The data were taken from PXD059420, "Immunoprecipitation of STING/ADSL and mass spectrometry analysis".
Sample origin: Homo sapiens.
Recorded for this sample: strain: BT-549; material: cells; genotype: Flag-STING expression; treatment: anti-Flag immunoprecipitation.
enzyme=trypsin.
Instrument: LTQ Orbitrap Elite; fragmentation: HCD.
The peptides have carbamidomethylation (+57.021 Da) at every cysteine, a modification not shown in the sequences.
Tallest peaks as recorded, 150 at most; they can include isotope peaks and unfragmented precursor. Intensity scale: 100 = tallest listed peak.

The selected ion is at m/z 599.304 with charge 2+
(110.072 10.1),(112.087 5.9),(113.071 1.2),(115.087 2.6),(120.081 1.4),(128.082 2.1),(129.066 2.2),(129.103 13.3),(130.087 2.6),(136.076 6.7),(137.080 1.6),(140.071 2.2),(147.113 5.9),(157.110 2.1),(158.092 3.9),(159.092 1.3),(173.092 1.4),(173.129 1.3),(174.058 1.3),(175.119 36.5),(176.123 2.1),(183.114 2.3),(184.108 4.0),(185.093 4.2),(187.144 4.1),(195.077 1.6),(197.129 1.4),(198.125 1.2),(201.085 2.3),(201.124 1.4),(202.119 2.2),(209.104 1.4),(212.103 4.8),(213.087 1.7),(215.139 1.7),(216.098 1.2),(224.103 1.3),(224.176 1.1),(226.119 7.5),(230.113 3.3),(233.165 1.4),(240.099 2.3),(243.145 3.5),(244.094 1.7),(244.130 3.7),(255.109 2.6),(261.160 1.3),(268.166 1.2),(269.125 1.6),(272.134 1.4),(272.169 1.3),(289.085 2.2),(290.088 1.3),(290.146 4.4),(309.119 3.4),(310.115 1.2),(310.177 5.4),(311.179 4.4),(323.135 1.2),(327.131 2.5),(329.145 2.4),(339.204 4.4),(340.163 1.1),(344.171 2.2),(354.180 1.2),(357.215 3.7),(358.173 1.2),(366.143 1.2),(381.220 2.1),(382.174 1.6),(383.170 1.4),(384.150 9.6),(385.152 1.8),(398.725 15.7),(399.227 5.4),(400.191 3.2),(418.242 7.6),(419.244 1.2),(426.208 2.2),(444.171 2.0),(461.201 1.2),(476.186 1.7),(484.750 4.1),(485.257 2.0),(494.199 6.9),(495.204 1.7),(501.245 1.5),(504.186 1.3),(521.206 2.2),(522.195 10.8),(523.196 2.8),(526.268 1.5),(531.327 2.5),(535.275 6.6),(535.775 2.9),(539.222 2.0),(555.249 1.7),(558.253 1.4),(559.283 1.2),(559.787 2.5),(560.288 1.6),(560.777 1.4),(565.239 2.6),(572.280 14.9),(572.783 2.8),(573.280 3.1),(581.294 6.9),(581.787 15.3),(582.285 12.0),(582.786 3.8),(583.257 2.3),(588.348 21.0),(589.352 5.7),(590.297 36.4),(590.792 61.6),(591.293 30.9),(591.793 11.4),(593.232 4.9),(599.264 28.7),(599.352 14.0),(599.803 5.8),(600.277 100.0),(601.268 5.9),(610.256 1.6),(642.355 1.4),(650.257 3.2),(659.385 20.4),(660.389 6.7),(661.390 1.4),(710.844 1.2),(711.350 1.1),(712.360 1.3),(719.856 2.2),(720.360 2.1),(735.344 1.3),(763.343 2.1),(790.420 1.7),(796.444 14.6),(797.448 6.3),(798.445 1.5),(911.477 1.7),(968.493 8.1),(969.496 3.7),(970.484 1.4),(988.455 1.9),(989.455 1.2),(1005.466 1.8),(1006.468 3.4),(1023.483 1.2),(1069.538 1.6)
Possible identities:
1) QTGDHAGIKDR, 99%
Modifications: none
Molecular formula: C48H80N18O18
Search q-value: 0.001
Taxon: Homo sapiens
Termini: one end was not made by the enzyme
Order taken from the database: none
Identified fragments: 175.119 y_1+ +R, 290.146 y_2+ +D, 418.242 y_3+ +K, 531.327 y_4+ +I, 588.348 y_5+ +G, 659.385 y_6+ +A, 796.444 y_7+ +H, 398.725 y_7++, 911.477 y_8+ +D, 968.493 y_9+ +G, 484.750 y_9++, 1069.538 y_10+ +T, 535.275 y_10++, 230.113 b_2+ +QT, 539.222 b_5+ +GDH, 610.256 b_6+ +A, 1023.483 b_10+, 157.110 y_1-H2O+, 158.092 y_1-NH3+, 272.134 y_2-H2O+, 642.355 y_6-NH3+, 526.268 y_10-H2O++, 212.103 b_2-H2O+, 213.087 b_2-NH3+, 269.125 b_3-H2O+, 384.150 b_4-H2O+, 521.206 b_5-H2O+, 522.195 b_5-NH3+, 593.232 b_6-NH3+, 650.257 b_7-NH3+, 763.343 b_8-NH3+, 382.174 b_8-NH3++, 1006.468 b_10-NH3+, 202.119 a_2+, 590.297 prec-H2O++, 590.792 prec-NH3++, 129.066 int AG, 209.104 int HA, 244.130 int KD, 310.115 int GDH, 357.215 int IKD, 110.072 Imm-H, 112.087 Imm-R-NH3, 176.123 y_1+ iso1, 385.152 b_4-H2O+ iso1, 399.227 y_7++ iso1, 419.244 y_3+ iso1, 523.196 b_5-NH3+ iso1, 535.775 y_10++ iso1, 589.352 y_5+ iso1, 591.293 prec-NH3++ iso1, 591.793 prec-NH3++ iso2, 660.389 y_6+ iso1, 661.390 y_6+ iso2, 797.448 y_7+ iso1, 798.445 y_7+ iso2, 969.496 y_9+ iso1